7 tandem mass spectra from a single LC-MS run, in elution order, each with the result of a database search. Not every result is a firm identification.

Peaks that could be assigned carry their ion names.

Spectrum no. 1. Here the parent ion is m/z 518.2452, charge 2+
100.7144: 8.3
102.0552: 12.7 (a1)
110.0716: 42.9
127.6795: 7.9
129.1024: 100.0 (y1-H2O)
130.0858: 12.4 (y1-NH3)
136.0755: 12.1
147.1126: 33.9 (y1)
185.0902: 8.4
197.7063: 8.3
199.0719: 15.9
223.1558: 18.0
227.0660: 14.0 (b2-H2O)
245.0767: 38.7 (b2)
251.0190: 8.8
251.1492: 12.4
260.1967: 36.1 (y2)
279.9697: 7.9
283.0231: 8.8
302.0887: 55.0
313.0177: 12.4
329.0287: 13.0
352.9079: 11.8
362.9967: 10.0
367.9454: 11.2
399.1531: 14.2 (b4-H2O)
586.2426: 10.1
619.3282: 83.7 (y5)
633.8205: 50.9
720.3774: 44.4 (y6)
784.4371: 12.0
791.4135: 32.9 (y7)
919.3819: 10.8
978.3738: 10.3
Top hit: EDATTEEIK
Match confidence: 99%

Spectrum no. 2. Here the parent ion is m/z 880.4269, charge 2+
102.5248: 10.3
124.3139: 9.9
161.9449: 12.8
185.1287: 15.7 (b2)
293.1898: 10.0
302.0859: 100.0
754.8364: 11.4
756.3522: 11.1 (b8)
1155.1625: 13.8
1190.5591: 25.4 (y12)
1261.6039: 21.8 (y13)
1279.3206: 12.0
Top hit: LAEGQAGEDGSGVATLER
Match confidence: 60%

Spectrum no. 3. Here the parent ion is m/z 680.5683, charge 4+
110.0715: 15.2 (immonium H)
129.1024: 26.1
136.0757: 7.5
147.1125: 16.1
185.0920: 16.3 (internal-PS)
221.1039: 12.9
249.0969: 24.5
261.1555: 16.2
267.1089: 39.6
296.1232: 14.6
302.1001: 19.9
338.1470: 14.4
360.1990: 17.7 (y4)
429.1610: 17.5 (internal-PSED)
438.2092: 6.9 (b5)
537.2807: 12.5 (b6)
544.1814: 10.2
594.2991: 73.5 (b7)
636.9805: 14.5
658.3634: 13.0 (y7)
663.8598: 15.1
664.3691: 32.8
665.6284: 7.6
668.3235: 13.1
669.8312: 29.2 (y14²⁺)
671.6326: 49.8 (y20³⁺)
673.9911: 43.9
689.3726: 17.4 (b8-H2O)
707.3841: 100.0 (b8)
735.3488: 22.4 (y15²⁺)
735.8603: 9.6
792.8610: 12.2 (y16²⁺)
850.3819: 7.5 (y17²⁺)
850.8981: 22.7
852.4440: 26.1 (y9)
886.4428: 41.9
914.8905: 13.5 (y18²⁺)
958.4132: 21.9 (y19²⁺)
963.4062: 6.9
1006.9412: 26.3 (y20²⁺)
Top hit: AHGTAVGLPSEDDMGNSEVGHNALGAGR
Match confidence: 90%

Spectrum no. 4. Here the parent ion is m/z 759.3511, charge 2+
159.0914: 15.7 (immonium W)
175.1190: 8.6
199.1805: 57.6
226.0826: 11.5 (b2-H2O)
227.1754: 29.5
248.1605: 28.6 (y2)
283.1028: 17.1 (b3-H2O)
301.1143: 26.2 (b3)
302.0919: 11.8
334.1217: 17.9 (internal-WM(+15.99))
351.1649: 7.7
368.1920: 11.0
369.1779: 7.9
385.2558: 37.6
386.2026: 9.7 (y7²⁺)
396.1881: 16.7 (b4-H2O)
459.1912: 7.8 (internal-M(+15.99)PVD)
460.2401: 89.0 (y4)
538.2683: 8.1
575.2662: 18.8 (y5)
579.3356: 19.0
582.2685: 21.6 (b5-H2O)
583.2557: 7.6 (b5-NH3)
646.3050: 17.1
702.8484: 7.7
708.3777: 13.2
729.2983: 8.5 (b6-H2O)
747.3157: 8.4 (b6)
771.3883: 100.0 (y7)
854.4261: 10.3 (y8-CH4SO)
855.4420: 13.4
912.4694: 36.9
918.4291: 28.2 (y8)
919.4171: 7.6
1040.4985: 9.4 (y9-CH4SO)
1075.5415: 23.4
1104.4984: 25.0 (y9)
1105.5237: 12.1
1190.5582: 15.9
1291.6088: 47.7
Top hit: ENGLWM(+15.99)PVDPDTK
Match confidence: 99%
Probable co-eluting peptide: ILTDYGFEGHPLR (2+), giving y1 175.12, b2 227.18, y3 385.26, y5 579.34, y6 708.38, y7 855.44, y8 912.47, y10 1190.56, y11 1291.61

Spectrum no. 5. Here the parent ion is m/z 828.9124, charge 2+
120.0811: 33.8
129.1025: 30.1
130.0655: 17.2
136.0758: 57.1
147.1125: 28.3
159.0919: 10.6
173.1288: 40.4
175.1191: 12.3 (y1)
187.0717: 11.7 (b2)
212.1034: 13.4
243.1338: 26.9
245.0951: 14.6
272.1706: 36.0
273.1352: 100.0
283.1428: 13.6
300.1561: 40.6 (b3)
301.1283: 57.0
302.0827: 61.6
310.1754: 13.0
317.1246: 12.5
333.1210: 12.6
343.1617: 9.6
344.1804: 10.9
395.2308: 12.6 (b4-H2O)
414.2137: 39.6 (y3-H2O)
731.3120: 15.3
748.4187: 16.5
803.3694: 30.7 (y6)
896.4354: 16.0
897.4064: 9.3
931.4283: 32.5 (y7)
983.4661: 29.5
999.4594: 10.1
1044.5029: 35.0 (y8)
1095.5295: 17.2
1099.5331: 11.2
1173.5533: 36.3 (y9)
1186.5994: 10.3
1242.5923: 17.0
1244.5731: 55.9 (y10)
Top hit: EGLLAELQNQEQER
Match confidence: 99%

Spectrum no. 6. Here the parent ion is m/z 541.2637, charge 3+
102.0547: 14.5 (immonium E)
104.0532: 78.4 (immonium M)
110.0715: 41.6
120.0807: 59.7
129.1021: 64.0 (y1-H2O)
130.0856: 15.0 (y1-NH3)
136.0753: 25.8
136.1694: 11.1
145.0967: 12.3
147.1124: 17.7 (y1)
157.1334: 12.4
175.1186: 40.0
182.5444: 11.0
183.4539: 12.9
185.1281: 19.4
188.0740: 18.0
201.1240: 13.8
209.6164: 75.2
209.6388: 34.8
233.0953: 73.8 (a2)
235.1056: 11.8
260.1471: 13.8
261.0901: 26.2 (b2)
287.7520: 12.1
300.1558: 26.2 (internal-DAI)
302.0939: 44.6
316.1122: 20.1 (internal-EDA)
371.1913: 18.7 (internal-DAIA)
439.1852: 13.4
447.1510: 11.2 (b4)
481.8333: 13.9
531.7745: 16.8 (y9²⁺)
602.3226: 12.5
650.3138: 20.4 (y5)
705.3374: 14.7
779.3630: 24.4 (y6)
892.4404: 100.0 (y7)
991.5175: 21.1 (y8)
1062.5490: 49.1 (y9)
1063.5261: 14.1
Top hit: MEDAIAVLEDMKEK
Match confidence: 99%

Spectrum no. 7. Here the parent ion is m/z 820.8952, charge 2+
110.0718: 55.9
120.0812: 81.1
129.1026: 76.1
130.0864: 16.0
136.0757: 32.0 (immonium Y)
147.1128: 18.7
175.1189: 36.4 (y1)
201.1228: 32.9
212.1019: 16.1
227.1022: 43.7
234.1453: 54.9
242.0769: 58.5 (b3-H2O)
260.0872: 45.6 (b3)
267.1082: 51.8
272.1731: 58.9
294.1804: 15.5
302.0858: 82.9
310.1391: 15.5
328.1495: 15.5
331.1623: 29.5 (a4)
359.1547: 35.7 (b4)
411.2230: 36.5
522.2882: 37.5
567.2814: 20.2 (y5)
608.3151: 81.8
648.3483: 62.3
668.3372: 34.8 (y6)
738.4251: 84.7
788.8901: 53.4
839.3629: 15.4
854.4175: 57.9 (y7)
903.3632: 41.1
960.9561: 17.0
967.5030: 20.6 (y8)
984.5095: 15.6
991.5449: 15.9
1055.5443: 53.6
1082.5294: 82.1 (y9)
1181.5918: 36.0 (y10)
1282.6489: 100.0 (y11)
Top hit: DSGVTVDIWTSYAAR
Match confidence: 99%

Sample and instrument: Derived from Arabidopsis thaliana. Sample conditions: strain: Columbia-0; genotype: wild type. The peptides result from digestion with trypsin. Mass spectrometer: Q Exactive HF. Fragmentation method: HCD.